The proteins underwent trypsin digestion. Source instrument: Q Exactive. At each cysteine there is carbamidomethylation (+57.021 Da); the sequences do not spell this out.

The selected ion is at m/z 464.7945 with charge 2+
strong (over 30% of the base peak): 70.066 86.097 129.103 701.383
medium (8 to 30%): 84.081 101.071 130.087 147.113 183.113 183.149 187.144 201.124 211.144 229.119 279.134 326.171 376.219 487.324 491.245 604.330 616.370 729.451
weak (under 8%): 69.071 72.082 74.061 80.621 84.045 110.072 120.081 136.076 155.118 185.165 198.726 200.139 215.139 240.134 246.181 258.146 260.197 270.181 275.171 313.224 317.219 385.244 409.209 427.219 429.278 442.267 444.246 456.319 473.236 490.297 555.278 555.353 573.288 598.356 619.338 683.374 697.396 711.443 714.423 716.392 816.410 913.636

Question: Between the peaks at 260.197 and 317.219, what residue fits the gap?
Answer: A residue mass of 57.021, that of glycine (G), matches the observed gap of 57.022.

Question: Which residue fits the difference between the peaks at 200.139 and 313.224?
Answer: The spacing comes out at 113.085. That corresponds to leucine or isoleucine (L/I), residue mass 113.084.

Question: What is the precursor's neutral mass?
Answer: 927.574 Da, found by subtracting 1.00728 from the m/z and multiplying the difference by 2.

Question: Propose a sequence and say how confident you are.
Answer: AKLEGLGLK
Assignment confidence: confident

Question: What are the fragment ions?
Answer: 147.113 -> y1 | 260.197 -> y2 | 317.219 -> y3 | 487.324 -> y5 | 616.370 -> y6 | 729.451 -> y7 | 429.278 -> y8^2 | 200.139 -> b2 | 313.224 -> b3 | 442.267 -> b4 | 129.103 -> y1-18 | 130.087 -> y1-17 | 598.356 -> y6-18 | 711.443 -> y7-18 | 183.113 -> b2-17 | 84.045 -> E-18 immonium | 84.081 -> K-17 immonium | 86.097 -> L/I immonium
Looks chimeric with: IDPLDTQK [z=2] - 229.119 -> b2 | 275.171 -> y2 | 326.171 -> b3 | 376.219 -> y3 | 491.245 -> y4 | 604.330 -> y5 | 701.383 -> y6 | 816.410 -> y7